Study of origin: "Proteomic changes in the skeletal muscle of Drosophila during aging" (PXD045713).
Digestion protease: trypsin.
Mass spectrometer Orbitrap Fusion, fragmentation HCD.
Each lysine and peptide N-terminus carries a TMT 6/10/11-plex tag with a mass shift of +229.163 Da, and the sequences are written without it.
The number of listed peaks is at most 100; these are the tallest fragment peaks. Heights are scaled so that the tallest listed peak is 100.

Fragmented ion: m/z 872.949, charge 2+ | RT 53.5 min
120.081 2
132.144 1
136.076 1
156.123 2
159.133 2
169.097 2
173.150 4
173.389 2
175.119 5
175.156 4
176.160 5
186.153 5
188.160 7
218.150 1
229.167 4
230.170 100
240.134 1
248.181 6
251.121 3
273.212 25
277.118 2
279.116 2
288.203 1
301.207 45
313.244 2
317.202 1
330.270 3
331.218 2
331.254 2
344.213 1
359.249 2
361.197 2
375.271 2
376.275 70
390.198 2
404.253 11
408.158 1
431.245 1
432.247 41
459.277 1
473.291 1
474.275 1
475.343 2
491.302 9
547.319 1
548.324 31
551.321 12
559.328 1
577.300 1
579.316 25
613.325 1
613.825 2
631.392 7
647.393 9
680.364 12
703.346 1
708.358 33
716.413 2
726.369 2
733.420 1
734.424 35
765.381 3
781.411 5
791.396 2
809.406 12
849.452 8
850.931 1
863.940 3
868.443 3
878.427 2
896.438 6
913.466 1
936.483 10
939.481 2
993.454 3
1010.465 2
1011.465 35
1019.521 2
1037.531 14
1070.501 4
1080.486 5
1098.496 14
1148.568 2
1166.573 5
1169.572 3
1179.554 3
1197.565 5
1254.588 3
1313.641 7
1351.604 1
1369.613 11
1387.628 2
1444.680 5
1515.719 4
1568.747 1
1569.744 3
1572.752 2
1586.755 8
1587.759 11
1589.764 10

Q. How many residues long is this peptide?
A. The peptide has 12 residues.

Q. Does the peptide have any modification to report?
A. Negative.

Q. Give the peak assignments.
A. 376.275: y1 +K | 491.302: y2 +D | 548.324: y3 +G | 647.393: y4 +V | 734.424: y5 +S | 849.452: y6 +D | 936.483: y7 +S | 1037.531: y8 +T | 1166.573: y9 +E | 1313.641: y10 +F | 1444.680: y11 +M | 301.207: b1 +A | 432.247: b2 +M | 579.316: b3 +F | 708.358: b4 +E | 809.406: b5 +T | 896.438: b6 +S | 1011.465: b7 +D | 1098.496: b8 +S | 1197.565: b9 +V | 1254.588: b10 +G | 1369.613: b11 +D | 359.249: y1-17 | 473.291: y2-18 | 474.275: y2-17 | 716.413: y5-18 | 1019.521: y8-18 | 1148.568: y9-18 | 791.396: b5-18 | 878.427: b6-18 | 993.454: b7-18 | 1080.486: b8-18 | 1179.554: b9-18 | 1351.604: b11-18 | 273.212: a1 | 404.253: a2 | 551.321: a3 | 680.364: a4 | 781.411: a5 | 868.443: a6 | 1070.501: a8 | 1169.572: a9 | 863.940: p-18^2 | 251.121: internal-MF-28 | 277.118: internal-FE | 279.116: internal-MF | 408.158: internal-MFE | 120.081: Imm-F | 230.170: tag ion

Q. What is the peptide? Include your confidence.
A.
  AMFETSDSVGDK (0.99)